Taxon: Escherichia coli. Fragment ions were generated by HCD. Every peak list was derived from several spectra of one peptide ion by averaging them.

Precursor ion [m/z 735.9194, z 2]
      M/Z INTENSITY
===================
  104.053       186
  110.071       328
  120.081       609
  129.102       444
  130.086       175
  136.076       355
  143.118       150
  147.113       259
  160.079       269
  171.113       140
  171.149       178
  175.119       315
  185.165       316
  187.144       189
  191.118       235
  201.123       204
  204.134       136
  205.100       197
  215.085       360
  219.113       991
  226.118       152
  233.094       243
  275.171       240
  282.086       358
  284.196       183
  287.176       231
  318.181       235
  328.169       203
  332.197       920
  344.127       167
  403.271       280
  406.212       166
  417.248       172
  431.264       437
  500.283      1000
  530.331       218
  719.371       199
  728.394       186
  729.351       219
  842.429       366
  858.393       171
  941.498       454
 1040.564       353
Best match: FALVVVINDPQAGK
Match probability: 0.99
Formula: C68H111N17O19
Theoretical neutral mass: 1469.8242 Da
Intensity explained: 58%
Bond coverage: 10 of 13
Taxon: Escherichia coli
Stretches of unproven order: F1-A2, N8-D9, P10-Q11
Ion assignments:
m/z 120.081: F immonium
m/z 129.102: y1-H2O
m/z 130.086: y1-NH3
m/z 147.113: y1
m/z 191.118: a2
m/z 204.134: y2
m/z 219.113: b2
m/z 226.118: PQ internal
m/z 275.171: y3
m/z 284.196: ALV internal
m/z 332.197: b3
m/z 403.271: a4
m/z 431.264: b4
m/z 500.283: y5
m/z 530.331: b5
m/z 729.351: y7
m/z 842.429: y8
m/z 941.498: y9
m/z 1040.564: y10